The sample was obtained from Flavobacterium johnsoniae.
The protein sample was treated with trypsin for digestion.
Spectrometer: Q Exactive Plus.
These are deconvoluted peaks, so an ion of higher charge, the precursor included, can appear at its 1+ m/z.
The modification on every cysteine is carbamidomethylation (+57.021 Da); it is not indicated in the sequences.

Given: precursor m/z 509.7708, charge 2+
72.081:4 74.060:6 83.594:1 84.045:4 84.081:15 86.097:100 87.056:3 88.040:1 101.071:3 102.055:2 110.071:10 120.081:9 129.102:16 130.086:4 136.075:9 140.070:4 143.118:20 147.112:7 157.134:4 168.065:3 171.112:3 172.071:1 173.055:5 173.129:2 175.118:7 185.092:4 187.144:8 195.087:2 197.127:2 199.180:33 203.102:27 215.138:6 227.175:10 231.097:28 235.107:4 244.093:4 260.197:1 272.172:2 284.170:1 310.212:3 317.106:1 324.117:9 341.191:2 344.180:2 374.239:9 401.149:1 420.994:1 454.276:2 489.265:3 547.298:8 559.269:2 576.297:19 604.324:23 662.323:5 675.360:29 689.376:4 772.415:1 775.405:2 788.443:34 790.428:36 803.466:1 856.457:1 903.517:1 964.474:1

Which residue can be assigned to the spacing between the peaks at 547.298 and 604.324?
The step is 57.026; glycine (G) has residue mass 57.021 and matches it.

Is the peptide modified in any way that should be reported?
No, none.

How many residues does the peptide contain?
The peptide is 9 residues long.

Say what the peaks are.
175.12 = y1, 547.30 = y4, 604.32 = y5, 675.36 = y6, 788.44 = y7, 231.10 = b2, 344.18 = b3, 74.06 = a1, 203.10 = a2, 84.05 = imm. E-H2O, 86.10 = imm. L/I, 101.07 = imm. Q, 102.06 = imm. E

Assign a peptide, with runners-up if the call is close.
1. TELAGMQLR | 99%

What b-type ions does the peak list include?
b2 and b3.

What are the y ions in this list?
y1, y4, y5, y6 and y7.